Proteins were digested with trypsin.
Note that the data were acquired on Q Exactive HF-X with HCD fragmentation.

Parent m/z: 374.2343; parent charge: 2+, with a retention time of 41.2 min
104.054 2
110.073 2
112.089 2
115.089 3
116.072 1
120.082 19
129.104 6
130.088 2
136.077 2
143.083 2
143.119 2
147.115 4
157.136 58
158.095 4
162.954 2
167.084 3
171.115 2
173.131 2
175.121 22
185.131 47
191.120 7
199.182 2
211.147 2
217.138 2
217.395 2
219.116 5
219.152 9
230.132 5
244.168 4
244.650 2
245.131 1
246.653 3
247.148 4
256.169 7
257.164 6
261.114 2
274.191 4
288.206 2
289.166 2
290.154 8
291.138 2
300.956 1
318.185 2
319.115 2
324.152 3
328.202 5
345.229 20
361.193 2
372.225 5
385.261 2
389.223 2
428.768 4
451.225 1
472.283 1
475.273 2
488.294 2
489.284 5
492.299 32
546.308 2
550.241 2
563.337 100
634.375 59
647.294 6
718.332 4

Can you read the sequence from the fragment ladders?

The neutral mass of the precursor (m/z 374.2343, 2+) is 746.454 Da.

y series, reading in from the C-terminus, initial value water plus a proton (19.018):
y1 175.121: +156.103 = R
y2 274.191: +99.070 = V
y3 345.229: +71.038 = A
y4 492.299: +147.070 = F
y5 563.337: +71.038 = A
y6 634.375: +71.038 = A
From the last y ion up to MH+: 113.09 = L/I

We read the b series from the N-terminus, starting from a proton (1.007):
b2 185.131: +184.124 = a gap that may be A + L/I (this step gives no order)
b3 256.169: +71.038 = A

The peptide that matches is LAAFAVR, with a calculated mass of 746.444 Da. Telling L from I takes more than these masses.

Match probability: 0.99
Peak identities: [(563.34, "y5"), (634.38, "y6"), (157.14, "a2"), (185.13, "b2"), (492.30, "y4"), (175.12, "y1"), (345.23, "y3"), (120.08, "imm(F)"), (290.15, "internal AAF"), (191.12, "internal AF-CO"), (256.17, "b3"), (257.16, "y2-NH3"), (328.20, "y3-NH3"), (219.12, "internal AF"), (274.19, "y2"), (158.10, "y1-NH3"), (115.09, "internal AA-CO"), (246.65, "y4(2+)"), (171.12, "internal AV"), (361.19, "internal AAFA"), (475.27, "y4-NH3"), (389.22, "internal AFAV"), (143.12, "internal AV-CO"), (143.08, "internal AA"), (318.19, "internal FAV"), (112.09, "imm(R-NH3)"), (546.31, "y5-NH3")]